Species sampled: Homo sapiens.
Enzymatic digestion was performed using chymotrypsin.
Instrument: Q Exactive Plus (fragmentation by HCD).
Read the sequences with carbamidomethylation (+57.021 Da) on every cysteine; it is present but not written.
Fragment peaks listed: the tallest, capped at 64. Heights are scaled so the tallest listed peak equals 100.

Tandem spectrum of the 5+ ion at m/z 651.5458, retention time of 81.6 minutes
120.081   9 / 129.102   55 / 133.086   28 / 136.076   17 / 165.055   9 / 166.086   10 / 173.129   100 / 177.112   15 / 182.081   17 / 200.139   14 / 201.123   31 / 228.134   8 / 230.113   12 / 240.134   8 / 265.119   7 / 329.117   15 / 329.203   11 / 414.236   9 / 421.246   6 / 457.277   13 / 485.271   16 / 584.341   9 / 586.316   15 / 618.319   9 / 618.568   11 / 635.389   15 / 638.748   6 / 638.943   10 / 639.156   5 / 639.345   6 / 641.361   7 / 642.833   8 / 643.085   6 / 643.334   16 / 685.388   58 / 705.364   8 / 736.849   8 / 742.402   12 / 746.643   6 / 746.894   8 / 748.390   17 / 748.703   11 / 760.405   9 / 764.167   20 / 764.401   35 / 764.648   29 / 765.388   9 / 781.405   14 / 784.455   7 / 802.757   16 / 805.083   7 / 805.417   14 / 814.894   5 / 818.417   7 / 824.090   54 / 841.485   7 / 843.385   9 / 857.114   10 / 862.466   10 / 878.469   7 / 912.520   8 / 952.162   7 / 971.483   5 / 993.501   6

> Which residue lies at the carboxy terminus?
Tyrosine (Y).

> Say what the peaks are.
| m/z | ion |
|---|---|
| 136.076 | imm Y |
| 173.129 | a2 |
| 182.081 | y1 |
| 200.139 | internal-AK |
| 201.123 | b2 |
| 228.134 | internal-VGA |
| 265.119 | y2-CH4SO |
| 329.117 | y2 |
| 414.236 | internal-KEGV |
| 421.246 | b9^2 |
| 586.316 | b6 |
| 638.748 | parent-CH4SO^5 |
| 638.943 | parent-CH4SO^5 iso1 |
| 685.388 | b7 |
| 705.364 | y19^3 |
| 736.849 | y13^2 |
| 748.390 | y20^3 |
| 781.405 | y21^3 |
| 784.455 | b8 |
| 805.083 | y22^3 |
| 805.417 | y22^3 iso1 |
| 814.894 | y15^2 |
| 824.090 | y23^3 |
| 841.485 | b9 |
| 843.385 | y7 |
| 857.114 | y24^3 |
| 912.520 | b10 |
| 952.162 | y27^3 |
| 971.483 | y8 |
| 993.501 | y18^2 |

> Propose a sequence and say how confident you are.
#1 SIAKEGVVGAVEKTKQGVTEAAEKTKEGVM[Oxidation]Y (confident, 99%)

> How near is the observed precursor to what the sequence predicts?
The error is +0.4 ppm, given a calculated m/z of 651.5455.

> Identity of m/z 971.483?
m/z 971.483, ion y8, the last 8 residues (KTKEGVMY), charge 1+.